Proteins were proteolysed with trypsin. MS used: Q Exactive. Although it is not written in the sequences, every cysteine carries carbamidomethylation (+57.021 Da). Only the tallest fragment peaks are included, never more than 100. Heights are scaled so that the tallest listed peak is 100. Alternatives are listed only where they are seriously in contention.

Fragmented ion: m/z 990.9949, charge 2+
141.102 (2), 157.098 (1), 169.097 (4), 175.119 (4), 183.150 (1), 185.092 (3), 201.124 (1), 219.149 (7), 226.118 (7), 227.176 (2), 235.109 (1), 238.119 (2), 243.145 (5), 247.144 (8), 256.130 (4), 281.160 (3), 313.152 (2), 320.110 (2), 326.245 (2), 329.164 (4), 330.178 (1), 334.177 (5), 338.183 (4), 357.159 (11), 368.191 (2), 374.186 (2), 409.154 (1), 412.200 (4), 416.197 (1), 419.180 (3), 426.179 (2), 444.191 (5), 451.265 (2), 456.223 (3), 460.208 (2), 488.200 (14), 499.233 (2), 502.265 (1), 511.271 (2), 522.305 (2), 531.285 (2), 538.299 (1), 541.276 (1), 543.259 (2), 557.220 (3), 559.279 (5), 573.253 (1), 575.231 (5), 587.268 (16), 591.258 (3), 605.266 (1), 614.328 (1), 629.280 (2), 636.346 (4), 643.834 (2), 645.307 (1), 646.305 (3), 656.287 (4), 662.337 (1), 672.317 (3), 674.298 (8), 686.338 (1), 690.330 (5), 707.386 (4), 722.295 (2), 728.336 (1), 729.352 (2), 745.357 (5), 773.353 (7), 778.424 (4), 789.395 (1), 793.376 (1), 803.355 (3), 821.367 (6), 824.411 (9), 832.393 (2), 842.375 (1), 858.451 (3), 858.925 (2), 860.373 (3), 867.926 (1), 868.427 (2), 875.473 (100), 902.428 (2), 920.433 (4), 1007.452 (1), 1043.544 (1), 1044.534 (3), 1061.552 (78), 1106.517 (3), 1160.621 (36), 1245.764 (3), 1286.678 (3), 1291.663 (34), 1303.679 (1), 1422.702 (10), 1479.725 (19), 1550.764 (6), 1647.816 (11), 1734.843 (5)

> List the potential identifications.
VFSPAGMMVWPAANAIYR
P(correct): 99%

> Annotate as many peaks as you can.
141.102,internal-PA-28
157.098,internal-SP-28
169.097,internal-PA
175.119,y1
185.092,internal-SP
219.149,a2
226.118,internal-PAG
235.109,internal-FS
238.119,internal-SPA-18
247.144,b2
256.130,internal-SPA
313.152,internal-SPAG
320.110,internal-GMM
334.177,b3
338.183,y2
357.159,internal-PAGM
419.180,internal-GMMV
451.265,y3
488.200,internal-PAGMM
502.265,b5
522.305,y4
531.285,y9^2
538.299,internal-PAANAI
541.276,b6-18
587.268,internal-PAGMMV
636.346,y5
662.337,a7
672.317,b7-18
690.330,b7
707.386,y6
778.424,y7
793.376,a8
803.355,b8-18
821.367,b8
824.411,y15^2
858.451,y8-17
858.925,y16-18^2
867.926,y16^2
868.427,y16^2 isotope
875.473,y8
902.428,b9-18
920.433,b9
1044.534,y9-17
1061.552,y9
1106.517,b10
1160.621,y10
1291.663,y11
1422.702,y12
1479.725,y13
1550.764,y14
1647.816,y15
1734.843,y16

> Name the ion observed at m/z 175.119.
At m/z 175.119 the ion is y1, which denotes the last residue (R), charge 1+.

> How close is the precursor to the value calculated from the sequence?
Referenced to the computed m/z of 990.9948, the error is +0.1 ppm.

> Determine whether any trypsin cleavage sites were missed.
No.

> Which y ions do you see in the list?
y1, y2, y3, y4, y5, y6, y7, y8, y9, y10, y11, y12, y13, y14, y15 and y16.